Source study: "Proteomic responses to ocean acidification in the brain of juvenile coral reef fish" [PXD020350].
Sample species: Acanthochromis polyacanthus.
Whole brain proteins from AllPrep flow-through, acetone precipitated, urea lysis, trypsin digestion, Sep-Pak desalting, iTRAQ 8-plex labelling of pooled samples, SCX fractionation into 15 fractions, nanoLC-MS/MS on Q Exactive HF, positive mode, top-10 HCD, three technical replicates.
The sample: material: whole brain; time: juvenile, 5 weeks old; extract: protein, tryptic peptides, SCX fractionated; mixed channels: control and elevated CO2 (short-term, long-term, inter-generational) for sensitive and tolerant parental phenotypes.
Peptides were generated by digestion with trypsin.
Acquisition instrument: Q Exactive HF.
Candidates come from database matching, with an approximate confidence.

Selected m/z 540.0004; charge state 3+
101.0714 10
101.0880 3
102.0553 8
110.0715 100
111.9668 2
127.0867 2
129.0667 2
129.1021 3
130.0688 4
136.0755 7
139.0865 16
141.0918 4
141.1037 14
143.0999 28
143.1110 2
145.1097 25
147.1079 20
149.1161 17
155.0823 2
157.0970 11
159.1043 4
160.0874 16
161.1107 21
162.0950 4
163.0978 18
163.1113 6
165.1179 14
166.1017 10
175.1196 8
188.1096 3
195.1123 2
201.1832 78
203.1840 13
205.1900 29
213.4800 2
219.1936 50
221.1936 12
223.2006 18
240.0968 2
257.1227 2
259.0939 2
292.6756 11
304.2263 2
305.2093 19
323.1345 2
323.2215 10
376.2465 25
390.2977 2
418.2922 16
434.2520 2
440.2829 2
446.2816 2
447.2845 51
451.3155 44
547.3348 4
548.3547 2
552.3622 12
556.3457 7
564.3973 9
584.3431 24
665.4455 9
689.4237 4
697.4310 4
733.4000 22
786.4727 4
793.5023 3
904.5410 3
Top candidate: (+304.21)-AAHLQQTIK(+304.21) (secure)
Modified residues: an iTRAQ 8-plex tag on the N-terminus and an iTRAQ 8-plex tag on K9; Elemental formula: C58[13C]14H124N20[15N]2O19; Monoisotopic mass: 1616.9823 Da; Matched intensity: 36%; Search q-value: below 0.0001; Source protein: Spectrin beta chain (A0A3Q1EEU2); Species: Acanthochromis polyacanthus; Observed mass: 1616.979 Da; Order not fixed by the main ion series: none
Annotated peaks: 101.0714 Imm-Q; 110.0715 Imm-H; 292.6756 b3++; 305.2093 cleaved tag; 376.2465 b1+; 447.2845 b2+; 451.3155 y1+; 556.3457 a3+; 564.3973 y2+; 584.3431 b3+; 665.4455 y3+; 697.4310 b4+; 793.5023 y4+; 904.5410 y5-NH3+